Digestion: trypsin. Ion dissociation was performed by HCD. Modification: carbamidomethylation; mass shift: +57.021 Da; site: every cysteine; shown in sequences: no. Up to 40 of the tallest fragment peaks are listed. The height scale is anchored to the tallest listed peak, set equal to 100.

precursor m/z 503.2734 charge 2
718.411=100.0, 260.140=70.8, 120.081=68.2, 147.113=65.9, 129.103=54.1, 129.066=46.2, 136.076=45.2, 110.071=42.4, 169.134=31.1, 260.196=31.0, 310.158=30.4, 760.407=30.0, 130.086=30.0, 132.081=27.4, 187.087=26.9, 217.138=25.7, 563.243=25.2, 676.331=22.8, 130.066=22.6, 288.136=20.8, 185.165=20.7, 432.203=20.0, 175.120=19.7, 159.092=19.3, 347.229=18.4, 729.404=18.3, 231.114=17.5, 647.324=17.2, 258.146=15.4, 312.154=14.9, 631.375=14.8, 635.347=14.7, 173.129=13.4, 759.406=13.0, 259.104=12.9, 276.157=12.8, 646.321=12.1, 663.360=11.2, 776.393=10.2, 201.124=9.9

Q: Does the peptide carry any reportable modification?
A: Nope.

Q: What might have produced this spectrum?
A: TWSGNLSLK 0.99

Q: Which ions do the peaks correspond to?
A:
y1 147.11
y2 260.20
y3 347.23
y6 631.38
y7 718.41
b2 288.14
y1-H2O 129.10
y1-NH3 130.09
a2 260.14
internal SGN 259.10
imm. W 159.09

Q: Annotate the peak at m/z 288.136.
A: It is b2 at m/z 288.136: the first 2 residues (TW), charge 1+.

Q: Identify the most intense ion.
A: The signal at m/z 718.411 is annotated y7: the last 7 residues (SGNLSLK), charge 1+.